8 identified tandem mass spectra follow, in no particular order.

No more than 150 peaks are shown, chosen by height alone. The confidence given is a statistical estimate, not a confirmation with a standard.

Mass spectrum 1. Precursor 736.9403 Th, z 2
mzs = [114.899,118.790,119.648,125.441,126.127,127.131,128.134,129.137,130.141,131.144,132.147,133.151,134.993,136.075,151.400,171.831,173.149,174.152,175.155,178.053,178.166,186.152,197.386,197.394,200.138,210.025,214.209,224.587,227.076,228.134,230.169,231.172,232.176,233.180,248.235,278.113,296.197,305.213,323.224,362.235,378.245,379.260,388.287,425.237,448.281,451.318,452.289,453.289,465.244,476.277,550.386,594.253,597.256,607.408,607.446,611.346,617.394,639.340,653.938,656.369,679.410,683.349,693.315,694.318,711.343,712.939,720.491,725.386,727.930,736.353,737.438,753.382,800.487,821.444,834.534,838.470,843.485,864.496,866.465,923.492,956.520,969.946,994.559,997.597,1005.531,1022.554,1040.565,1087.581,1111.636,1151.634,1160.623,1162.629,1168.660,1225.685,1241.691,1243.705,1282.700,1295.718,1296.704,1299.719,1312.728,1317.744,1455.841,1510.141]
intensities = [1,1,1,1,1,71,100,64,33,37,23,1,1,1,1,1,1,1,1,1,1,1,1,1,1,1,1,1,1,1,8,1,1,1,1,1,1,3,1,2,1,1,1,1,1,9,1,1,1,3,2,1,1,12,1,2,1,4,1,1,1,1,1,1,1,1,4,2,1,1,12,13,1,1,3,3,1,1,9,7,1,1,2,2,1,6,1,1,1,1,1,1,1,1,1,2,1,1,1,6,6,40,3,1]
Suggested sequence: [TMTpro]-GNYNIGVK[TMTpro]
Probability correct: 99%
Mass error: +1.1 ppm
Fragment assignments: 126.13 is tag reporter; 127.13 is tag reporter; 128.13 is tag reporter; 129.14 is tag reporter; 130.14 is tag reporter; 131.14 is tag reporter; 132.15 is tag reporter; 133.15 is tag reporter; 136.08 is imm Y; 200.14 is internal NI-CO; 228.13 is internal NI; 278.11 is internal NY; 305.21 is tag ion; 362.24 is b1; 448.28 is a2; 451.32 is y1; 476.28 is b2; 550.39 is y2; 607.41 is y3; 611.35 is a3; 639.34 is b3; 720.49 is y4; 725.39 is a4; 727.93 is p-H2O 2+; 753.38 is b4; 834.53 is y5; 838.47 is a5; 866.47 is b5; 923.49 is b6; 994.56 is a7; 997.60 is y6; 1005.53 is b7-NH3; 1022.55 is b7; 1111.64 is y7

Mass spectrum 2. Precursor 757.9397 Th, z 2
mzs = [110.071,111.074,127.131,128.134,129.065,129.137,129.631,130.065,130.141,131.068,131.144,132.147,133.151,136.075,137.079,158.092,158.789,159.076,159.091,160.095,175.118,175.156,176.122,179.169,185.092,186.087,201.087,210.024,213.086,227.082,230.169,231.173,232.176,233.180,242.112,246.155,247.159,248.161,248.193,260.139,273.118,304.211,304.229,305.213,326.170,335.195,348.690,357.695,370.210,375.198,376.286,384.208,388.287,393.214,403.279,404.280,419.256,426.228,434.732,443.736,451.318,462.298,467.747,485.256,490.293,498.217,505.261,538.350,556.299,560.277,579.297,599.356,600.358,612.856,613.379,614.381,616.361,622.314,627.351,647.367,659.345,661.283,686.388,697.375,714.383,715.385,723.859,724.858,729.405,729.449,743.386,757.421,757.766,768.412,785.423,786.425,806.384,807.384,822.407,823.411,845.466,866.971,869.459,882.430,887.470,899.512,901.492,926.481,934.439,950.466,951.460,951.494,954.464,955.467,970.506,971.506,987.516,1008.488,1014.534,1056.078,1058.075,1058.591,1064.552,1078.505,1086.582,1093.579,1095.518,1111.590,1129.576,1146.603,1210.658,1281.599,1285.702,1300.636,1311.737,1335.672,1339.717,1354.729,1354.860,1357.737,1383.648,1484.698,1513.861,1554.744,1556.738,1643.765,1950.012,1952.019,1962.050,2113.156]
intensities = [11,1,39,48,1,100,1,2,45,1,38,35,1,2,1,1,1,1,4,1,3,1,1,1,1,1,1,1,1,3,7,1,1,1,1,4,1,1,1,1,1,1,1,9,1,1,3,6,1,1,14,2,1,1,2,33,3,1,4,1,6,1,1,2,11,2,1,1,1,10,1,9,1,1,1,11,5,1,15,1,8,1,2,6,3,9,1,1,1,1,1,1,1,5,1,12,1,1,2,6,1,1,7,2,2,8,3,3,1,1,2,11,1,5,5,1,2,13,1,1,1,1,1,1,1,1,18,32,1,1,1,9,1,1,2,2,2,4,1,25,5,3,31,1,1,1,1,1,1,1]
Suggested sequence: [TMTpro]-VPDIGDYK[TMTpro]
Probability correct: 99%
Mass error: +0.7 ppm
Fragment assignments: 127.13 is tag reporter; 128.13 is tag reporter; 129.14 is tag reporter; 130.14 is tag reporter; 131.14 is tag reporter; 132.15 is tag reporter; 133.15 is tag reporter; 136.08 is imm Y; 137.08 is imm Y isotope; 305.21 is tag ion; 326.17 is internal PDI; 376.29 is a1; 404.28 is b1; 451.32 is y1; 498.22 is internal PDIGD; 556.30 is y7 2+; 614.38 is y2; 616.36 is b3; 661.28 is internal PDIGDY; 729.41 is y3; 729.45 is b4; 768.41 is y4-H2O; 786.43 is y4; 899.51 is y5; 901.49 is b6; 1014.53 is y6; 1064.55 is b7; 1093.58 is y7-H2O; 1111.59 is y7

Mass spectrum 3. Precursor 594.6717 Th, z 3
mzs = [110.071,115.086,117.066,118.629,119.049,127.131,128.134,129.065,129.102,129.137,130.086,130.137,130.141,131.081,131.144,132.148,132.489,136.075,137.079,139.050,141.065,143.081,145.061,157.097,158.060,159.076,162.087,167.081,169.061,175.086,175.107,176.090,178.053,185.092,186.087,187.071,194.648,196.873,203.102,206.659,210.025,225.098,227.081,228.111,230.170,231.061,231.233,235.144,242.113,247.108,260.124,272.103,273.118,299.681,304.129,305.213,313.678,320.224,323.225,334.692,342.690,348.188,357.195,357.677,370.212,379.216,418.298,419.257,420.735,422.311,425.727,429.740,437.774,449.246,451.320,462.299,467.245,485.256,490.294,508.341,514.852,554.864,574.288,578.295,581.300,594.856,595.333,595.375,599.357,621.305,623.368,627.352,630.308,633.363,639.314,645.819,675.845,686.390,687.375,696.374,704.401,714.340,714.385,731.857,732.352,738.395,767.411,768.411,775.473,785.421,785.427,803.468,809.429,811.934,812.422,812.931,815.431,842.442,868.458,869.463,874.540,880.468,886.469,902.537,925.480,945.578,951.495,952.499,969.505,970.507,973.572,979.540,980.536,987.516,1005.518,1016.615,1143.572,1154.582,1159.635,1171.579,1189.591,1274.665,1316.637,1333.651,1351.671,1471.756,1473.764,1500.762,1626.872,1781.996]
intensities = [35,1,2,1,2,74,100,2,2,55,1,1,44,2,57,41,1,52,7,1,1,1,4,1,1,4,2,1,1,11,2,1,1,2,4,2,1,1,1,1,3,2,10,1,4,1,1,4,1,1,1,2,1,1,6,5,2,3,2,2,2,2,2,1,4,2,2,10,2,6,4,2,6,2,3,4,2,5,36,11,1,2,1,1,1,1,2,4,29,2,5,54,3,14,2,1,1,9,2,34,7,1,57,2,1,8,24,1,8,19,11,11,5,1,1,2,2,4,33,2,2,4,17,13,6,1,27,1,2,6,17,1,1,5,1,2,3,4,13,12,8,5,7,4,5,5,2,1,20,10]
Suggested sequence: [TMTpro]-RGDAVVAADDGK[TMTpro]
Probability correct: 99%
Mass error: +0.2 ppm
Fragment assignments: 127.13 is tag reporter; 128.13 is tag reporter; 129.14 is tag reporter; 130.14 is tag reporter; 130.14 is tag reporter; 131.14 is tag reporter; 132.15 is tag reporter; 305.21 is tag ion; 451.32 is y1; 508.34 is y2; 623.37 is y3; 633.36 is b3; 686.39 is b4-H2O; 687.38 is b4-NH3; 704.40 is b4; 738.40 is y4; 775.47 is a5; 803.47 is b5; 809.43 is y5; 874.54 is a6; 880.47 is y6; 902.54 is b6; 945.58 is a7; 973.57 is b7; 979.54 is y7; 980.54 is y7 isotope; 1159.64 is b9; 1274.67 is b10; 1782.00 is p

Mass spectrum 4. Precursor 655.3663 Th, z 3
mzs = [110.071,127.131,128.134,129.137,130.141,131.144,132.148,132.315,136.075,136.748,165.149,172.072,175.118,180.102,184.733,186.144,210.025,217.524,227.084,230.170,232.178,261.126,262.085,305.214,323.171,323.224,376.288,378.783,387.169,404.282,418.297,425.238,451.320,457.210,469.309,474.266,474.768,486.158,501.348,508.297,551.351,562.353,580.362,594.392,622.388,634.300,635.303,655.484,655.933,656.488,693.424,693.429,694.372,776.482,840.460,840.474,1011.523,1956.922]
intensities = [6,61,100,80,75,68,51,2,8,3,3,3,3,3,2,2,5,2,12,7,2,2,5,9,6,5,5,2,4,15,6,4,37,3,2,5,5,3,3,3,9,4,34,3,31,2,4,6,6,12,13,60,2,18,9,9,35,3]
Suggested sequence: [TMTpro]-VFAAM[Oxidation]NGLM[Oxidation]LEK[TMTpro]
Probability correct: 99%
Mass error: +0.1 ppm
Fragment assignments: 127.13 is tag reporter; 128.13 is tag reporter; 129.14 is tag reporter; 130.14 is tag reporter; 131.14 is tag reporter; 132.15 is tag reporter; 172.07 is internal NG; 261.13 is internal LM[Oxidation]; 262.09 is internal M[Oxidation]N; 305.21 is tag ion; 376.29 is a1; 404.28 is b1; 451.32 is y1; 551.35 is b2; 562.35 is y2-H2O; 580.36 is y2; 594.39 is a3; 622.39 is b3; 693.42 is b4; 776.48 is y4-CH4SO; 840.46 is b5; 840.47 is y4; 1011.52 is b7

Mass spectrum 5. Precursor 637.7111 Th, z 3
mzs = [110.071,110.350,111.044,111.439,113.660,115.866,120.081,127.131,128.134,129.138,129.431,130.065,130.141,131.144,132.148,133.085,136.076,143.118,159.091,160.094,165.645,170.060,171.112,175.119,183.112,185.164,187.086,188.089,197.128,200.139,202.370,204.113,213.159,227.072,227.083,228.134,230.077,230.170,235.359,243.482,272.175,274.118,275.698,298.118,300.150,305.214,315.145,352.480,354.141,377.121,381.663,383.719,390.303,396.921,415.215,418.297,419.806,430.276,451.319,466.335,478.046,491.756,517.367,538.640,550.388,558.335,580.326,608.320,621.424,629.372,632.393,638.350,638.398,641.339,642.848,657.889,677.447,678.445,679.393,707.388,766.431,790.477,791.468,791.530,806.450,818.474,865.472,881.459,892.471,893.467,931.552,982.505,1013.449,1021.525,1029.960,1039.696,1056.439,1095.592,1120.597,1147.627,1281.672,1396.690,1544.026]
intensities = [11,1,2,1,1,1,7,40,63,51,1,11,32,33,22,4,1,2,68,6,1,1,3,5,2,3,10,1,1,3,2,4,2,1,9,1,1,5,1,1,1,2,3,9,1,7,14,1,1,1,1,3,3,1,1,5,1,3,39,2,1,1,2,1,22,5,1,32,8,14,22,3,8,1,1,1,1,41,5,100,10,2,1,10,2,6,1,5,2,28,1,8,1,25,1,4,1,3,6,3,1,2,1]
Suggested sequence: [TMTpro]-SSEVWQVLGAVK[TMTpro]
Probability correct: 99%
Mass error: -0.4 ppm
Fragment assignments: 127.13 is tag reporter; 128.13 is tag reporter; 129.14 is tag reporter; 130.14 is tag reporter; 131.14 is tag reporter; 132.15 is tag reporter; 143.12 is internal LG-CO; 159.09 is imm W; 160.09 is imm W isotope; 171.11 is internal LG; 185.16 is internal VL-CO; 200.14 is internal QV-CO; 213.16 is internal VL; 228.13 is internal QV; 275.70 is y2 2+; 305.21 is tag ion; 315.15 is internal WQ; 451.32 is y1; 550.39 is y2; 580.33 is a3; 608.32 is b3; 621.42 is y3; 678.45 is y4; 679.39 is a4; 707.39 is b4; 791.53 is y5; 865.47 is a5; 893.47 is b5; 1021.53 is b6; 1120.60 is b7

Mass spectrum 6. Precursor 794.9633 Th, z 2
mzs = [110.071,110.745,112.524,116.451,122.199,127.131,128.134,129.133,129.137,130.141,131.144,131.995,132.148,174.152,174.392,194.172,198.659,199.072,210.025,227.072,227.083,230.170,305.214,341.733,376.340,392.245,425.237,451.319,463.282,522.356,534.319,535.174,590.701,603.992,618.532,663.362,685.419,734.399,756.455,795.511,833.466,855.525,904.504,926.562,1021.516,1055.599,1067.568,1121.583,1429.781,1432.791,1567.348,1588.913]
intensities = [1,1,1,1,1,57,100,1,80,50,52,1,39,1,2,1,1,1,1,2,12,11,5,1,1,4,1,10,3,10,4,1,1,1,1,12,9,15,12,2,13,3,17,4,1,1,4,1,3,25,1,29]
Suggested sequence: [TMTpro]-SAAEAVAYAK[TMTpro]
Probability correct: 99%
Mass error: +0.2 ppm
Fragment assignments: 127.13 is tag reporter; 128.13 is tag reporter; 129.13 is tag reporter; 129.14 is tag reporter; 130.14 is tag reporter; 131.14 is tag reporter; 132.15 is tag reporter; 305.21 is tag ion; 392.25 is b1; 451.32 is y1; 463.28 is b2; 522.36 is y2; 534.32 is b3; 663.36 is b4; 685.42 is y3; 734.40 is b5; 756.46 is y4; 833.47 is b6; 855.53 is y5; 904.50 is b7; 926.56 is y6; 1055.60 is y7; 1067.57 is b8; 1588.91 is p

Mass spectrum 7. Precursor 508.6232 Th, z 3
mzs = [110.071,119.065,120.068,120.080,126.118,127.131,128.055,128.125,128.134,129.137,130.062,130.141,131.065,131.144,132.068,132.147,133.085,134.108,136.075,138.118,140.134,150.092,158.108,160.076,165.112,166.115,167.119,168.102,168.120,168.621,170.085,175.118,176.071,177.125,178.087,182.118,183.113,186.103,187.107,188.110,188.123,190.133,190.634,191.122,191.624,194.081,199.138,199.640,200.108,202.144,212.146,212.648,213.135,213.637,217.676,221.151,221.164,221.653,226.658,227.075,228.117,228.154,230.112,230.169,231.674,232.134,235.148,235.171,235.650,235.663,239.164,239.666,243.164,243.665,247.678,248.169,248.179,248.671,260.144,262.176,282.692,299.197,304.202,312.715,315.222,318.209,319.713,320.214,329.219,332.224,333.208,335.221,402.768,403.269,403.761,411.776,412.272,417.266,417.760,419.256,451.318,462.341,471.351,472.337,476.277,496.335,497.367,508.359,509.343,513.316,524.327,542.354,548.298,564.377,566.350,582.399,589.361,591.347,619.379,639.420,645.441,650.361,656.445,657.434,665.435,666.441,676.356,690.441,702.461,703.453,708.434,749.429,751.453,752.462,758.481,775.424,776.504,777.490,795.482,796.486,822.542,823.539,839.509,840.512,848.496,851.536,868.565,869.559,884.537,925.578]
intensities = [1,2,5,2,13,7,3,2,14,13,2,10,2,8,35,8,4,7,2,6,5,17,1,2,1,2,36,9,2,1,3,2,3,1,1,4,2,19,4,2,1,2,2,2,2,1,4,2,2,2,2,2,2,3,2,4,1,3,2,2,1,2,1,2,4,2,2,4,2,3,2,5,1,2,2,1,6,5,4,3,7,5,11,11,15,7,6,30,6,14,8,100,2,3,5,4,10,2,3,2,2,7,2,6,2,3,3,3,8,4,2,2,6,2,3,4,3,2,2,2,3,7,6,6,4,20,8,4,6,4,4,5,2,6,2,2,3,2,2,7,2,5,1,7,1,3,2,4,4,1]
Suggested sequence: [TMTpro]-GGEQVVTQVFR
Probability correct: 90%
Mass error: +3.2 ppm
Fragment assignments: 120.08 is imm F; 126.12 is tag reporter; 127.13 is tag reporter; 128.13 is tag reporter; 128.13 is tag reporter; 129.14 is tag reporter; 130.14 is tag reporter; 131.14 is tag reporter; 132.15 is tag reporter; 175.12 is y1; 419.26 is b2; 548.30 is b3; 650.36 is y5; 676.36 is b4; 749.43 is y6; 775.42 is b5; 848.50 is y7

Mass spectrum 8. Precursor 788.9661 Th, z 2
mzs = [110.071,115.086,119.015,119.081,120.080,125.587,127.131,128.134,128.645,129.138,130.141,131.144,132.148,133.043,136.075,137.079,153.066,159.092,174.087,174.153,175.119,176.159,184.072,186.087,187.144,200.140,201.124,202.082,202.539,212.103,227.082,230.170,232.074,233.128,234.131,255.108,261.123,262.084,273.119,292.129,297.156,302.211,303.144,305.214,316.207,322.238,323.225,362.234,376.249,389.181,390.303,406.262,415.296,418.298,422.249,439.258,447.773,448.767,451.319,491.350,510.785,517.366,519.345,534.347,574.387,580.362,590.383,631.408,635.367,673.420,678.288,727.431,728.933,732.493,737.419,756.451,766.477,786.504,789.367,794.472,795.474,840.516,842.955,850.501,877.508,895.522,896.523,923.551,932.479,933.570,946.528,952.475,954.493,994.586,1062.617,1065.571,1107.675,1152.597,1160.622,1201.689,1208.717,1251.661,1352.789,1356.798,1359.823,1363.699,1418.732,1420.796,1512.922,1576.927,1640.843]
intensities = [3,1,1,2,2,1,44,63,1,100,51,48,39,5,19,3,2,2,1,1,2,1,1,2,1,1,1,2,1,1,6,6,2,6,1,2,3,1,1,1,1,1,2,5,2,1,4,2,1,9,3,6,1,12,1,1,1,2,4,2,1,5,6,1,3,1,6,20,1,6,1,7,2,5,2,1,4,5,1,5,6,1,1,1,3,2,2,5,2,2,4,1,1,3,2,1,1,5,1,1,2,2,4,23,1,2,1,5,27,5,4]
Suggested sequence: [TMTpro]-TLAM[Oxidation]IFEK[TMTpro]
Probability correct: 90%
Mass error: -1.0 ppm
Fragment assignments: 120.08 is imm F; 127.13 is tag reporter; 128.13 is tag reporter; 129.14 is tag reporter; 130.14 is tag reporter; 131.14 is tag reporter; 132.15 is tag reporter; 305.21 is tag ion; 406.26 is b1; 451.32 is y1; 491.35 is a2; 519.35 is b2; 580.36 is y2; 590.38 is b3; 673.42 is b4-CH4SO; 727.43 is y3; 737.42 is b4; 786.50 is b5-CH4SO; 840.52 is y4; 850.50 is b5; 923.55 is y5-CH4SO; 933.57 is b6-CH4SO; 994.59 is y6-CH4SO; 1062.62 is b7-CH4SO; 1107.68 is y7-CH4SO; 1576.93 is p

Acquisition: Protease: trypsin. MS used: Orbitrap Exploris 480. Peaks come from MaxQuant's processed lists, in which most multiply charged fragments are given as 1+.